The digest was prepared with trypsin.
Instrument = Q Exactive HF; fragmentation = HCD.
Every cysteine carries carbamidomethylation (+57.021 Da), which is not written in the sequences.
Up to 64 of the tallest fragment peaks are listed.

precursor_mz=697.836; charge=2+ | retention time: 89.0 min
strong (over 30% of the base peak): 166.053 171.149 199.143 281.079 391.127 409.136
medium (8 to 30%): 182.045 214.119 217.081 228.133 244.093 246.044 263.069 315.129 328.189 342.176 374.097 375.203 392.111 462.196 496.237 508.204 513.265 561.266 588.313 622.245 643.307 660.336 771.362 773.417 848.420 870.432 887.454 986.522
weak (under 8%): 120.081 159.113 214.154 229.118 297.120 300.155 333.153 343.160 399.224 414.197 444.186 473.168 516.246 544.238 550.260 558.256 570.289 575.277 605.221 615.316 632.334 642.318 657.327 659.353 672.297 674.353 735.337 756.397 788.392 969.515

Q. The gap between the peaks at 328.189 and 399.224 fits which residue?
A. Gap 71.035: alanine (A), residue mass 71.037.

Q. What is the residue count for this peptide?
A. 12 residues in total.

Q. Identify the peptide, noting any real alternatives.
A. VVEANFLNVQDM[Oxidation] - 99%

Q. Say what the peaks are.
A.
ion	m/z
immonium F	120.081
y1	166.053
a2	171.149
b2	199.143
int(NV)	214.119
y2-CH4SO	217.081
int(LN)	228.133
int(VE)	229.118
int(QD)	244.093
y2-H2O	263.069
y2	281.079
int(EAN-H2O)	297.120
int(VEA)	300.155
int(EAN)	315.129
b3	328.189
int(ANF)	333.153
int(NVQ)	342.176
int(VQD)	343.160
int(NFL)	375.203
y3-H2O	391.127
y3-NH3	392.111
b4	399.224
y3	409.136
int(VEAN)	414.197
int(EANF)	462.196
b5-NH3	496.237
y4	508.204
b5	513.265
y5-NH3	605.221
y5	622.245
a6	632.334
b6-H2O	642.318
b6-NH3	643.307
b6	660.336
y6	735.337
b7-NH3	756.397
b7	773.417
b8-NH3	870.432
b8	887.454
b9-NH3	969.515
b9	986.522